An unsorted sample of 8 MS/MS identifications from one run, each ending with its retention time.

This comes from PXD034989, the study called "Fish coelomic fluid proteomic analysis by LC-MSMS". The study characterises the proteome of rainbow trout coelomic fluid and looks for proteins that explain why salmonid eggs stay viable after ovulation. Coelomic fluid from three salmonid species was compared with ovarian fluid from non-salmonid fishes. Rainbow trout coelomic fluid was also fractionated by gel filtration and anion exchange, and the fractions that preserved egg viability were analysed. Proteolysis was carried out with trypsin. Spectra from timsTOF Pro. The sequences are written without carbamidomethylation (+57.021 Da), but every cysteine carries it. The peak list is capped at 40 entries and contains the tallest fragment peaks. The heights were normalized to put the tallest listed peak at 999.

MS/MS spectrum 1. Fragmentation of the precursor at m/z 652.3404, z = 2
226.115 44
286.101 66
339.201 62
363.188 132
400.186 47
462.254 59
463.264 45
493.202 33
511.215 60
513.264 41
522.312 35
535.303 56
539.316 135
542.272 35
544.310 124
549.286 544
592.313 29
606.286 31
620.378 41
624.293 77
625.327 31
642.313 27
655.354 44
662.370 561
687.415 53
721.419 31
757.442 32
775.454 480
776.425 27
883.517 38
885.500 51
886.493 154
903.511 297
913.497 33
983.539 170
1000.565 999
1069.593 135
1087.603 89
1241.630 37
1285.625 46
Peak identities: b3-H2O (286.101) | int. PQL (339.201) | y3 (363.188) | y4 (462.254) | b5-H2O (511.215) | y10-H2O(2+) (535.303) | int. PQLLS (539.316) | y5 (549.286) | b6-H2O (624.293) | b6 (642.313) | y6 (662.370) | y7-H2O (757.442) | y7 (775.454) | y8-H2O (885.500) | y8-NH3 (886.493) | y8 (903.511) | y9-NH3 (983.539) | y9 (1000.565) | y10-H2O (1069.593) | y10 (1087.603)
Plausible peptides:
1. ESSPQLLSVTDK (99%)
Recorded at 41.3 min

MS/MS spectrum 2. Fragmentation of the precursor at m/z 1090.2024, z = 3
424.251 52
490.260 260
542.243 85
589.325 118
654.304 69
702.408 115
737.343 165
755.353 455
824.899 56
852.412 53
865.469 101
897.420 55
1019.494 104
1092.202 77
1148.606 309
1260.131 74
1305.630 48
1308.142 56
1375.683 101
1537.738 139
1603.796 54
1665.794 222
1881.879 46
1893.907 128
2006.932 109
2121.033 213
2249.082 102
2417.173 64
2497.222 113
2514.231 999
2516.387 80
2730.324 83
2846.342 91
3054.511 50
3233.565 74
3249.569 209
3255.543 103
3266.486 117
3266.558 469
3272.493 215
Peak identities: b4 (424.251) | y5 (490.260) | int. PIDDT (542.243) | y6 (589.325) | b6 (654.304) | y7 (702.408) | b7-H2O (737.343) | b7 (755.353) | y15-NH3(2+) (824.899) | b8 (852.412) | y8 (865.469) | y10 (1148.606) | y24(2+) (1308.142) | b13 (1375.683) | y14 (1537.738) | b15 (1603.796) | y15 (1665.794) | y17 (1893.907) | b18 (2006.932) | y19 (2121.033) | y20 (2249.082) | y22 (2417.173) | y23-NH3 (2497.222) | y23 (2514.231) | y25 (2730.324)
Plausible peptides:
1. VNPIDDTPPAQNIDIQQM[+15.9949]GGPWYLVNAASK (99%)
Recorded at 83.7 min

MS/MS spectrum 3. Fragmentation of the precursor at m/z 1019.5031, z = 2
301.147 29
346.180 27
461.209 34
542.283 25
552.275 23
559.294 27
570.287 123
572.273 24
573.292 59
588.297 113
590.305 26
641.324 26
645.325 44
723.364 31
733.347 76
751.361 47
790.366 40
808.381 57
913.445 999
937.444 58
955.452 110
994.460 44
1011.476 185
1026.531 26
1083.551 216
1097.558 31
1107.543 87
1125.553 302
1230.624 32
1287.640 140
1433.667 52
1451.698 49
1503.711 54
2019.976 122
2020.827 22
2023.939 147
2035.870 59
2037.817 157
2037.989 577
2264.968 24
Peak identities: b3 (301.147) | y3 (346.180) | y4 (461.209) | y11(2+) (542.283) | b6-H2O (570.287) | b6 (588.297) | y6 (645.325) | a7 (723.364) | b7-H2O (733.347) | b7 (751.361) | b8-H2O (790.366) | b8 (808.381) | y9 (913.445) | b9-H2O (937.444) | b9 (955.452) | b10-H2O (994.460) | y10 (1026.531) | y11 (1083.551) | a11 (1097.558) | b11-H2O (1107.543) | b11 (1125.553) | y12 (1230.624) | y13 (1287.640) | y14-NH3 (1433.667) | precursor (2037.989)
Plausible peptides:
1. ATQSSLYGFGIPGNAIDGNR (99%)
Recorded at 71.2 min

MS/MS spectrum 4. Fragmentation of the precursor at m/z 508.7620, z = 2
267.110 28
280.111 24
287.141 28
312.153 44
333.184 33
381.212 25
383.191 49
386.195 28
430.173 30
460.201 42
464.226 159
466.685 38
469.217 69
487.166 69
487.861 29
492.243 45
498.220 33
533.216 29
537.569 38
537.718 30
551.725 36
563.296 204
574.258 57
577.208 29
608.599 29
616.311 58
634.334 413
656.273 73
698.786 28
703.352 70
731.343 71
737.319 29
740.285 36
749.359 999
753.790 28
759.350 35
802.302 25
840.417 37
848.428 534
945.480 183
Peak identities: int. PVD (312.153) | y3 (333.184) | b4 (383.191) | y4 (464.226) | y5 (563.296) | y6 (634.334) | y7-H2O (731.343) | y7 (749.359) | y8 (848.428) | y9 (945.480)
Plausible peptides:
1. APVDAVMTGR (99%)
Recorded at 28.0 min

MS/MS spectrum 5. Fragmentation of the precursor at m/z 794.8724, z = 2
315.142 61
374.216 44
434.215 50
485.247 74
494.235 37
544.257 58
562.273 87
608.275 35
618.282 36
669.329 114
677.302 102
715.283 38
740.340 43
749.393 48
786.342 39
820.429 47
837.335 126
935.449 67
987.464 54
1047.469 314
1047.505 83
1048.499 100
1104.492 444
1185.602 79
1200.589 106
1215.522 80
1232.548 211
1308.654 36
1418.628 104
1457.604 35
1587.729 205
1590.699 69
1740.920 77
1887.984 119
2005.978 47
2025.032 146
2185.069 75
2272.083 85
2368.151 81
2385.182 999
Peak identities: y3 (434.215) | b4 (485.247) | y4 (562.273) | y5 (677.302) | y6 (837.335) | y8 (1047.469) | y9 (1104.492) | y10-NH3 (1215.522) | y10 (1232.548) | y11 (1418.628)
Plausible peptides:
1. LGWQGPLCDQCVR (99%)
Another precursor seems to contribute: RLSCHFSQAIHLDAYSNPLR [z=3] - y6 (749.393) | y7 (820.429) | y8 (935.449) | y10 (1185.602) | b10 (1200.589)
Recorded at 55.8 min

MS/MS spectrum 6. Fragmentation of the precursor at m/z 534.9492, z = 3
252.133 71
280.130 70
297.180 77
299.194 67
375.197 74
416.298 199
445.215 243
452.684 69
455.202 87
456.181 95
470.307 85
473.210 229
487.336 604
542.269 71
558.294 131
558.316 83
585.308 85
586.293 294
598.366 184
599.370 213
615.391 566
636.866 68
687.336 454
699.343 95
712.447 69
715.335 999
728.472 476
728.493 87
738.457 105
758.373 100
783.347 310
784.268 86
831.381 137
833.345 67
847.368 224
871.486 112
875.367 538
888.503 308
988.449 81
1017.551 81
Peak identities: y3 (416.298) | a4 (445.215) | b4-H2O (455.202) | b4-NH3 (456.181) | y4-NH3 (470.307) | b4 (473.210) | y4 (487.336) | b5 (586.293) | y5-NH3 (598.366) | y5 (615.391) | a6 (687.336) | b6 (715.335) | y6 (728.472) | a7 (847.368) | y7-NH3 (871.486) | b7 (875.367) | y7 (888.503) | b8 (988.449) | y8 (1017.551)
Plausible peptides:
1. RDNSLECIQAIKR (99%)
Recorded at 26.4 min

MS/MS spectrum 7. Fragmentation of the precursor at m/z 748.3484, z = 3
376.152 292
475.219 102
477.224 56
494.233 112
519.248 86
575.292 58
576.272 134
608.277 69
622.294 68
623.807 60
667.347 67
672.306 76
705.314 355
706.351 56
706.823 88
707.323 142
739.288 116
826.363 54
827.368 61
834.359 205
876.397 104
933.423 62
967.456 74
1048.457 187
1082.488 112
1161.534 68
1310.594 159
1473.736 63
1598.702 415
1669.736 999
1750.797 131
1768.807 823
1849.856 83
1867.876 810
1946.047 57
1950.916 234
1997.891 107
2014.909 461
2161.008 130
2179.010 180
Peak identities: b3 (376.152) | b4 (475.219) | int. EHNI (494.233) | y4 (519.248) | y5 (576.272) | y18(3+) (672.306) | y6 (705.314) | y12(2+) (706.823) | y12(2+)+i (707.323) | y15-H2O(2+) (826.363) | y7 (834.359) | y16-NH3(2+) (876.397) | y8 (933.423) | y9 (1048.457) | b10 (1082.488) | y10 (1161.534) | b12 (1310.594) | y14 (1598.702) | y15 (1669.736) | y16-H2O (1750.797) | y16 (1768.807) | y17-H2O (1849.856) | y17 (1867.876) | y18-CH4SO (1950.916) | y18-NH3 (1997.891) | y18 (2014.909)
Plausible peptides:
1. DLM[+15.9949]VVAGEHNIDVEEGSEQR (99%)
Recorded at 48.1 min

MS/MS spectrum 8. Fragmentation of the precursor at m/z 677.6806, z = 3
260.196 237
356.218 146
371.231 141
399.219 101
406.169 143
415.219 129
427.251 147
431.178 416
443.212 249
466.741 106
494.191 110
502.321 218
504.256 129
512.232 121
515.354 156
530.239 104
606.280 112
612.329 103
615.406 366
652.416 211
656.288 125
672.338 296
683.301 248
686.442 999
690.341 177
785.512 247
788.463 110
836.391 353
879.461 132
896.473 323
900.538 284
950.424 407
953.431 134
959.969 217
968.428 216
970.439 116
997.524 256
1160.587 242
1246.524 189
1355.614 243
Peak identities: y2 (260.196) | int. LIE (356.218) | y3-H2O (371.231) | int. ALIE (427.251) | y4 (502.321) | y5 (615.406) | b6-H2O (672.338) | y6 (686.442) | b6 (690.341) | y7 (785.512) | y8 (900.538) | b8-H2O (950.424) | b8 (968.428) | b10 (1246.524)
Plausible peptides:
1. EGVKEFYDYDVALIELK (99%)
Another precursor seems to contribute: ISDIDVDLYTEDHGVIVK [z=3] - y5 (515.354) | y6 (652.416) | y9 (997.524) | y10 (1160.587)
Recorded at 82.4 min